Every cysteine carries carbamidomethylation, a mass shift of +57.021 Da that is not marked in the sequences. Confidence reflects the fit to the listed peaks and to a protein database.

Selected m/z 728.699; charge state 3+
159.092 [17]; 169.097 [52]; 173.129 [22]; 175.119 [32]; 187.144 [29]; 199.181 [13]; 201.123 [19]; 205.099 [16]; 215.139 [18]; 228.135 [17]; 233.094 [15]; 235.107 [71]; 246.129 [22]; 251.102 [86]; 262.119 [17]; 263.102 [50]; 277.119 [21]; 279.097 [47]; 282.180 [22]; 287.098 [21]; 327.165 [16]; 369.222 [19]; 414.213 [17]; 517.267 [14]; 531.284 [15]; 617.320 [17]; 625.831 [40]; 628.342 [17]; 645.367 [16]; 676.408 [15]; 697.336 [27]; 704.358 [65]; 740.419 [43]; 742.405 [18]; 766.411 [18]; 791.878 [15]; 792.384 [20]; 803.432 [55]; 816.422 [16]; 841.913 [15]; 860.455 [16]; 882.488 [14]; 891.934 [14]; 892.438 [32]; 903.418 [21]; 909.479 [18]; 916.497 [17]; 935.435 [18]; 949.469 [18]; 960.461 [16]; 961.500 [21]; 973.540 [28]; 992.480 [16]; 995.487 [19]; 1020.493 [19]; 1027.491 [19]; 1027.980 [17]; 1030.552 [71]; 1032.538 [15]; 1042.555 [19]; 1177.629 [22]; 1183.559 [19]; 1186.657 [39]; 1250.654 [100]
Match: DFMTGTPAIPGNELPM[+15.9949]HVIK - uncertain, 60%; or something else - uncertain, 40%
Neutral mass: 2183.075 Da
Assigned peaks:
159.092 [17] [unknown]; 169.097 [52] [unknown]; 173.129 [22] [unknown]; 175.119 [32] [unknown]; 187.144 [29] [unknown]; 199.181 [13] [unknown]; 201.123 [19] [unknown]; 205.099 [16] [unknown]; 215.139 [18] [unknown]; 228.135 [17] [unknown]; 233.094 [15] [unknown]; 235.107 [71] [a2+]; 246.129 [22] [unknown]; 251.102 [86] [unknown]; 262.119 [17] [unknown]; 263.102 [50] [b2+]; 277.119 [21] [unknown]; 279.097 [47] [unknown]; 282.180 [22] [internal PAI]; 287.098 [21] [unknown]; 327.165 [16] [internal GTPA]; 369.222 [19] [unknown]; 414.213 [17] [unknown]; 517.267 [14] [unknown]; 531.284 [15] [unknown]; 617.320 [17] [y11-NH3++]; 625.831 [40] [y11++]; 628.342 [17] [unknown]; 645.367 [16] [unknown]; 676.408 [15] [y6-CH4SO+]; 697.336 [27] [unknown]; 704.358 [65] [unknown]; 740.419 [43] [y6+]; 742.405 [18] [unknown]; 766.411 [18] [y14++]; 791.878 [15] [unknown]; 792.384 [20] [unknown]; 803.432 [55] [unknown]; 816.422 [16] [unknown]; 841.913 [15] [unknown]; 860.455 [16] [unknown]; 882.488 [14] [unknown]; 891.934 [14] [unknown]; 892.438 [32] [unknown]; 903.418 [21] [unknown]; 909.479 [18] [unknown]; 916.497 [17] [unknown]; 935.435 [18] [unknown]; 949.469 [18] [unknown]; 960.461 [16] [unknown]; 961.500 [21] [y18++]; 973.540 [28] [unknown]; 992.480 [16] [unknown]; 995.487 [19] [unknown]; 1020.493 [19] [unknown]; 1027.491 [19] [unknown]; 1027.980 [17] [unknown]; 1030.552 [71] [unknown]; 1032.538 [15] [unknown]; 1042.555 [19] [unknown]; 1177.629 [22] [unknown]; 1183.559 [19] [unknown]; 1186.657 [39] [y11-CH4SO+]; 1250.654 [100] [y11+]

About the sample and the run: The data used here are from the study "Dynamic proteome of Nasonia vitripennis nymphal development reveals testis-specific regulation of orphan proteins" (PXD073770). This sample is of Nasonia vitripennis origin. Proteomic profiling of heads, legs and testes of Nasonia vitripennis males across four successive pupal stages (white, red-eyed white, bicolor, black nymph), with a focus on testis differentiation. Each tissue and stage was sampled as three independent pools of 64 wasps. enzyme=trypsin. The measurements were made on Q Exactive HF.